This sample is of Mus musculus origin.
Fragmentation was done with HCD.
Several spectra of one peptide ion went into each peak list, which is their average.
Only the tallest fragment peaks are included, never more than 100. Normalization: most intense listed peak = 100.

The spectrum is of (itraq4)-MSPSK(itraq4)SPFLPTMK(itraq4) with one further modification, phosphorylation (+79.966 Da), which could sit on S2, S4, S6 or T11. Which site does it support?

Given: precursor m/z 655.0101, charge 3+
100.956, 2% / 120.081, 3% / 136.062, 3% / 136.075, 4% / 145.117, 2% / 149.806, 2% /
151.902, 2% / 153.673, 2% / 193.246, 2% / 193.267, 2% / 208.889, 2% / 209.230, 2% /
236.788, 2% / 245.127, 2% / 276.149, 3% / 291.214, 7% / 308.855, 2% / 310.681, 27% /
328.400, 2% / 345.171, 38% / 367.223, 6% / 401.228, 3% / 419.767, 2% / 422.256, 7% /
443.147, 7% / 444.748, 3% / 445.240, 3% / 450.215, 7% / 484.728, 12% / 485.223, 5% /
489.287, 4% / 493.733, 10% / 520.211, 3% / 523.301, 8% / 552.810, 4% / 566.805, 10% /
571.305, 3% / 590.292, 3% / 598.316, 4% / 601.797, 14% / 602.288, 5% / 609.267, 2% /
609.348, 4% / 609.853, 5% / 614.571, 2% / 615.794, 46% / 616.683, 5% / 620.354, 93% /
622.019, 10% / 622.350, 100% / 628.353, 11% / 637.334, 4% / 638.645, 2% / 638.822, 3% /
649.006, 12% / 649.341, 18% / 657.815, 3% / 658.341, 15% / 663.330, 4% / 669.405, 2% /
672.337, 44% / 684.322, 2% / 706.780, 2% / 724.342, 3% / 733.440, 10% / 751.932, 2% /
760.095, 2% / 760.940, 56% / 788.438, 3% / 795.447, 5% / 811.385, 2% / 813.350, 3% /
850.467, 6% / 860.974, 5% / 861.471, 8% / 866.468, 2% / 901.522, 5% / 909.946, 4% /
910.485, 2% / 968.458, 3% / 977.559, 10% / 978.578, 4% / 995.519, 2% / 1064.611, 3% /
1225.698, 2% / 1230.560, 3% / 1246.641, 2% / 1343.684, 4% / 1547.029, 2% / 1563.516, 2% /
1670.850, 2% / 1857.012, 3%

S2 bears the modification, and the peptide is (itraq4)-MS(ph)PSK(itraq4)SPFLPTMK(itraq4). Putting the modification on S2 matches b2+ at 443.147 and y11++ at 760.940; putting it on S4 does not. When tested against b2+ at 443.147, b5++ at 450.215 and y11++ at 760.940, the placement at S2 holds and the placement at S6 does not. Localization to S2 is in line with b8++ at 615.794, y4+ at 620.354 and y11++ at 760.940; localization to T11 is not.

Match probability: 0.99
Labelled peaks: Imm-F (120.081), int PF (245.127), b1+ (276.149), y1+ (291.214), y4++ (310.681), b2-H3PO4+ (345.171), y5++ (367.223), b5-H3PO4++ (401.228), y2+ (422.256), b2+ (443.147), b6-H3PO4++ (444.748), int SPFL (445.240), b5++ (450.215), b6-H2O++ (484.728), b6-NH3++ (485.223), y7++ (489.287), b6++ (493.733), y3+ (523.301), b8-H3PO4++ (566.805), b8++ (615.794), y4+ (620.354), prec-H3PO4+++ (622.350), prec-H2O+++ (649.006), prec-H2O+++ 13C (649.341), b9-H2O++ (663.330), b9++ (672.337), y5+ (733.440), y11-H2O++ (751.932), y11++ (760.940), int PSK(itraq4)SPF (788.438), y12-H3PO4++ (795.447), b6-H2O+ (968.458), y7+ (977.559), y7+ 13C (978.578), y12-NH3+ (1670.850)